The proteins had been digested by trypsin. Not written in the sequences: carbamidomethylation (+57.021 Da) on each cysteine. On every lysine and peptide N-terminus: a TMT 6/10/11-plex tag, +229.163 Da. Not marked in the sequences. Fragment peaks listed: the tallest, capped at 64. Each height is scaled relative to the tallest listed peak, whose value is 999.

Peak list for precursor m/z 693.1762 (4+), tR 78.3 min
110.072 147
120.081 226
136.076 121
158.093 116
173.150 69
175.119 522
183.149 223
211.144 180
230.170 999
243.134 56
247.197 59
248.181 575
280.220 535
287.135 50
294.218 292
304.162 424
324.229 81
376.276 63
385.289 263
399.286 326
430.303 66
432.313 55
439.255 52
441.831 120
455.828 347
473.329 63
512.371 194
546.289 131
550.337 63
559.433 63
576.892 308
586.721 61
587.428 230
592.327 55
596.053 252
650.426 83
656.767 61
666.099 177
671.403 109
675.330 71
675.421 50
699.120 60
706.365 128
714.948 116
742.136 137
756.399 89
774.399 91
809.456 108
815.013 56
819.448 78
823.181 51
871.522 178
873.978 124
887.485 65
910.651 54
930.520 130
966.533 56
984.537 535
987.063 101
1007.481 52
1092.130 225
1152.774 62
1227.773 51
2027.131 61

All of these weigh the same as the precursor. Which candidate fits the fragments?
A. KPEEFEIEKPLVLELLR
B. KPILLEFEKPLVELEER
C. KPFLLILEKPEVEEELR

KPILLEFEKPLVELEER, listed as B. Matched b and y ions: 4 for A, 27 for B and 10 for C.

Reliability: 0.99
Marked peaks: 230.170 is cleaved tag; 984.537 is y8; 175.119 is y1; 304.162 is y2; 455.828 is b4++; 399.286 is b3++; 576.892 is b6++; 294.218 is b1++; 596.053 is b9+++; 587.428 is b1; 120.081 is F immonium; 1092.130 is y16++; 183.149 is internal-PI-CO; 512.371 is b5++; 211.144 is internal-PI; 666.099 is b11+++; 742.136 is b13+++; 546.289 is y4; 930.520 is y13++; 873.978 is y12++; 714.948 is b8++; 158.093 is y1-NH3; 671.403 is y9++; 809.456 is y11++; 987.063 is y14++; 774.399 is y6; 650.426 is b7++; 324.229 is internal-PIL; 675.330 is y5; 887.485 is y7; 559.433 is a1; 1152.774 is b6; 699.120 is b12+++; 243.134 is internal-LE; 966.533 is y8-H2O; 910.651 is b4; 439.255 is internal-PLVE; 287.135 is y2-NH3